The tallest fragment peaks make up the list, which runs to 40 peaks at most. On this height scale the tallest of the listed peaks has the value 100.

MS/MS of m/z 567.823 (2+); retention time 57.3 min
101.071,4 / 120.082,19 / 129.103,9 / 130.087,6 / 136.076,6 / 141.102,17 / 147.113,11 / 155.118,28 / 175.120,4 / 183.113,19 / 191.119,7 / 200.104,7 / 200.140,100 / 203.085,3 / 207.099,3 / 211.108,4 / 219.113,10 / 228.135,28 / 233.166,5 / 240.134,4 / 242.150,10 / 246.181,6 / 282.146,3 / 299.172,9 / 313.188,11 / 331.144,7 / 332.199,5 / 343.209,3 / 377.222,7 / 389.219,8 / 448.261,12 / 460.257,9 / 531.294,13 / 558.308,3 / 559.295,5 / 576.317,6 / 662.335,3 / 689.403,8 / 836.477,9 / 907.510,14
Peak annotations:
- 101.071: Imm-Q
- 120.082: Imm-F
- 129.103: y(1)-H2O
- 130.087: y(1)-NH3
- 147.113: y(1)
- 191.119: internal AF-CO
- 200.104: internal QA
- 200.140: a(2)
- 203.085: internal AM
- 211.108: b(2)-NH3
- 219.113: internal AF
- 228.135: b(2)
- 242.150: internal IQ
- 246.181: y(2)
- 282.146: b(3)-NH3
- 299.172: b(3)
- 313.188: internal IQA
- 331.144: internal QAM
- 332.199: internal IAF
- 377.222: y(3)
- 389.219: internal FIQ
- 448.261: y(4)
- 460.257: internal AFIQ
- 559.295: y(5)-NH3
- 576.317: y(5)
- 689.403: y(6)
- 836.477: y(7)
- 907.510: y(8)
First choice: NIAFIQAMVK (secure, 99%)
Matched intensity: 76%; Bonds covered: 8 of 9; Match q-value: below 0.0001; Protein: Lipoprotein (HMPREF9195_00249, A0AA87NRG9); Residues: 575-584

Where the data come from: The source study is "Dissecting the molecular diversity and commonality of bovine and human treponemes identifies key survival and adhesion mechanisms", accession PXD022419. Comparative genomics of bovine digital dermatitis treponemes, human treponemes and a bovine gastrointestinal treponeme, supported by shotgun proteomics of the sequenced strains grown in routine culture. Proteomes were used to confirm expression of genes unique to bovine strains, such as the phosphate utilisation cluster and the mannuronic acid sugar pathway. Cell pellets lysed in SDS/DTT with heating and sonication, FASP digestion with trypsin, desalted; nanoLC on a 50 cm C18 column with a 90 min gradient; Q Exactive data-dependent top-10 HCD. Recorded for this sample: material: cell pellet. Proteins were digested with trypsin. Instrument | Q Exactive.